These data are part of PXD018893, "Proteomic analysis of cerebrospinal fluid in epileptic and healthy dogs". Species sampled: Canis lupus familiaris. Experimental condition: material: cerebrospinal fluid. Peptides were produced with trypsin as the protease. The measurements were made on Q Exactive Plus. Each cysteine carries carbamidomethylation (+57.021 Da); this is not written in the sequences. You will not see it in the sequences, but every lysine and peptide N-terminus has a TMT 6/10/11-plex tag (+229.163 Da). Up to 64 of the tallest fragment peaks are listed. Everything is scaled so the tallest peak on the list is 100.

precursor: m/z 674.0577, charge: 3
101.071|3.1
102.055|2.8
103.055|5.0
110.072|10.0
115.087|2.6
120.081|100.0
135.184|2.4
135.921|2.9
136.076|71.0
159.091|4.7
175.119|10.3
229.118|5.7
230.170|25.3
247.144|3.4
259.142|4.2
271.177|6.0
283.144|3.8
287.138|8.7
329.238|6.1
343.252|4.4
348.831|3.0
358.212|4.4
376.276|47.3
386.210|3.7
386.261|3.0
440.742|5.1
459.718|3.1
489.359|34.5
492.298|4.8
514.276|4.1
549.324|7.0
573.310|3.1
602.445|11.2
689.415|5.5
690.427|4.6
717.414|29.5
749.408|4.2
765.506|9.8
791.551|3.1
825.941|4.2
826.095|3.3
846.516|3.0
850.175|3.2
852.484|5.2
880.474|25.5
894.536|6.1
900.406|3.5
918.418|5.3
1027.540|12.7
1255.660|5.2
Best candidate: VYGPAYFVEYLIK (prob. 99%)
PTMs: only the fixed ones
Share of listed intensity explained: 75%
Organism: Canis lupus
Measured neutral mass: 2019.151 Da
Residues the ladder does not order: P4-A5, V8-E9
Peak labels: 102.055 = immonium E, 120.081 = immonium F, 136.076 = immonium Y, 229.118 = int. VE, 230.170 = whole tag, 247.144 = int. FV, 329.238 = b1, 376.276 = y1, 489.359 = y2, 492.298 = b2, 549.324 = b3, 602.445 = y3, 689.415 = a5, 717.414 = b5, 765.506 = y4, 852.484 = a6, 880.474 = b6, 1027.540 = b7, 1255.660 = b9